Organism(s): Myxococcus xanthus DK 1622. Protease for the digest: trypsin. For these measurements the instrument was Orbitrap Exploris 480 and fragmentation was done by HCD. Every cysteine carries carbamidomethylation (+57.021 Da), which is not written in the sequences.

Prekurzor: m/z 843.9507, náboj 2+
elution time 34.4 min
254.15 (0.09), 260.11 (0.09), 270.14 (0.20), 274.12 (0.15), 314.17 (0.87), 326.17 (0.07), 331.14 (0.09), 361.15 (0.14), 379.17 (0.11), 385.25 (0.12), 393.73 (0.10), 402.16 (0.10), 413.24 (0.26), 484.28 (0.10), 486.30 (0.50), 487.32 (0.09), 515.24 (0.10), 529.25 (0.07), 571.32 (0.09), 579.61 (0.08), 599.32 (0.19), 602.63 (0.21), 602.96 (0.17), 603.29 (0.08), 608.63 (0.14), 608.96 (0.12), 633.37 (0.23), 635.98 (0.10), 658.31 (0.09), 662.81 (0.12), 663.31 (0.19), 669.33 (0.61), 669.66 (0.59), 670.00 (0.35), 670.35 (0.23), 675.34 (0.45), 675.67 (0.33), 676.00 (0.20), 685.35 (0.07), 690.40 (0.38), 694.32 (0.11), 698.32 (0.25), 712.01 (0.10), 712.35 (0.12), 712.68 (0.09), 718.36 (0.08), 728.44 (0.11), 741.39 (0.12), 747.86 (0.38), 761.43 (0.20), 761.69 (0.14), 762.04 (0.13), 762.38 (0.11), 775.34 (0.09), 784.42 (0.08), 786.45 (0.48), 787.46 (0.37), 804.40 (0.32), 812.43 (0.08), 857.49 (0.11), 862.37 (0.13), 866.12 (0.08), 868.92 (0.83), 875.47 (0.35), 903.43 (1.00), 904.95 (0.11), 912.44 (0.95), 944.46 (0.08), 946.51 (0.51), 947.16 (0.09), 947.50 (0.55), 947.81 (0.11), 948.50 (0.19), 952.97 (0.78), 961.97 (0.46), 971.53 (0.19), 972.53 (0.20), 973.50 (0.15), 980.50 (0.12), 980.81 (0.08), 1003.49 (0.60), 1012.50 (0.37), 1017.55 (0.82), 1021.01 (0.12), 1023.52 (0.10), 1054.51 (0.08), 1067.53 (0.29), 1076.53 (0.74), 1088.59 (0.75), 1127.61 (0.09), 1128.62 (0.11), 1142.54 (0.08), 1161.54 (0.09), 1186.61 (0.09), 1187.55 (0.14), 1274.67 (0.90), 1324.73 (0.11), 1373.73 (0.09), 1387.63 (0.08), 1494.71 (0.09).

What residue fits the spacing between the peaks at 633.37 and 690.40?
Here the gap is 57.03, a match for glycine (G) with its residue mass of 57.02.

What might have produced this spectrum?
  AELVWAAANAGFPTLR	0.99

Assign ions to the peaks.
y12 1274.67, b3 314.17, y10 1017.55, y11 1088.59, y9 946.51, y4 486.30, y6 690.40, y8 875.47, b4 413.24, b6 670.35, y5 633.37, y7 761.43, b5 599.32, b7 741.39, y13 1373.73, b8 812.43